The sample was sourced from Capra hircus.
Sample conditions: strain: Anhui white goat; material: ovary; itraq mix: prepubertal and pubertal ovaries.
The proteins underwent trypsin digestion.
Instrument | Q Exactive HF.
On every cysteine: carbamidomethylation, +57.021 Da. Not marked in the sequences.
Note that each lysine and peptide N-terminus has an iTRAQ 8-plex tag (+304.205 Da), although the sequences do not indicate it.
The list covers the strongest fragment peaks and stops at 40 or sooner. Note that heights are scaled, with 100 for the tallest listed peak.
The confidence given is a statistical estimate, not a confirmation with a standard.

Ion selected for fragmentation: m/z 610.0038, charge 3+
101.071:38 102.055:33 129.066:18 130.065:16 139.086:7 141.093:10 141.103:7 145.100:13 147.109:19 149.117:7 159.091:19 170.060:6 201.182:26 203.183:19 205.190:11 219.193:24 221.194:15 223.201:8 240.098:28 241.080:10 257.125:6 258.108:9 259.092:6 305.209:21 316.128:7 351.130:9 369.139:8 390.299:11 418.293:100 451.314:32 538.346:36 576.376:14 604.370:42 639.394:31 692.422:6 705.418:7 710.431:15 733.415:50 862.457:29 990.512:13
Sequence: LWEEQQATSK
Est. probability: 0.99
PTMs: only the fixed ones
Error: -5.0 ppm
Bond coverage: 9 of 9
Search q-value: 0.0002
Precursor neutral mass: 1826.990 Da
Order taken from the database: none
Peak annotations:
ion	m/z
b(1)	418.293
b(3)	733.415
b(2)	604.370
Q immonium	101.071
y(2)	538.346
E immonium	102.055
y(1)	451.314
y(3)	639.394
b(4)	862.457
EQ-H2O internal	240.098
cleaved tag	305.209
W immonium	159.091
y(4)	710.431
a(2)	576.376
b(5)	990.512
a(1)	390.299
EE-H2O internal	241.080
EQ internal	258.108
a(3)	705.418
WE internal	316.128
EE internal	259.092
QQ internal	257.125
y(4)-H2O	692.422